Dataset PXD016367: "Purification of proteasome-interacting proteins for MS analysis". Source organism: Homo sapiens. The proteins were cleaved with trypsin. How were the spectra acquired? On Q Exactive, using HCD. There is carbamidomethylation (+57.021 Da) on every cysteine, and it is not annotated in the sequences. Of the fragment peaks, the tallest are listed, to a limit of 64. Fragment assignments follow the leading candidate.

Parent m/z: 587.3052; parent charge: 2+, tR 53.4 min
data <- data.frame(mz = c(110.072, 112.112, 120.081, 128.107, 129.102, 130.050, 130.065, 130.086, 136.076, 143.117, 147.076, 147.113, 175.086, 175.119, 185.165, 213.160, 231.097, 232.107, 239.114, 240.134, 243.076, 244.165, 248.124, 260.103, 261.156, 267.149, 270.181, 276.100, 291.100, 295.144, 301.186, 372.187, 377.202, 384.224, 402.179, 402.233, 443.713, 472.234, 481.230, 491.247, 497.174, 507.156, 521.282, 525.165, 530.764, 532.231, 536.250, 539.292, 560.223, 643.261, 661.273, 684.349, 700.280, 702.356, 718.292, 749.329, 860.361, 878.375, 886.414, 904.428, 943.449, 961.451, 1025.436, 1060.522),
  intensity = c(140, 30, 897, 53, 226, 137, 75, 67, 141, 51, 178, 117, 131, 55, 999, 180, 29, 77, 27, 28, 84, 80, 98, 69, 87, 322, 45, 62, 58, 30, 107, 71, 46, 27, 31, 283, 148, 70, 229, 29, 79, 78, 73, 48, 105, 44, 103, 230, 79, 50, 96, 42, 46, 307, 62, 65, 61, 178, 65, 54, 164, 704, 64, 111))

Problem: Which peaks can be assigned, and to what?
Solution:
mz,ion
147.113,y1 +K
244.165,y2 +P
301.186,y3 +G
402.233,y4 +T
539.292,y5 +H
702.356,y6 +Y
904.428,y7 +W(+15.99)
961.451,y8 +G
481.230,y8²⁺
1060.522,y9 +V
530.764,y9²⁺
213.160,b2 +IV
270.181,b3 +G
129.102,y1-H2O
130.086,y1-NH3
384.224,y4-H2O
521.282,y5-H2O
684.349,y6-H2O
886.414,y7-H2O
443.713,y7-H2O²⁺
943.449,y8-H2O
185.165,a2
232.107,int. GW(+15.99)-CO
239.114,int. HT
260.103,int. GW(+15.99)
402.179,int. YHT
560.223,int. GW(+15.99)YH
110.072,immonium H
136.076,immonium Y

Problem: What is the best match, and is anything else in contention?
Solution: IVGW(+15.99)YHTGPK [fairly high]

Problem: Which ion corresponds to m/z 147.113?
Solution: The identity of the m/z 147.113 peak is y1: the last residue (K), charge 1+.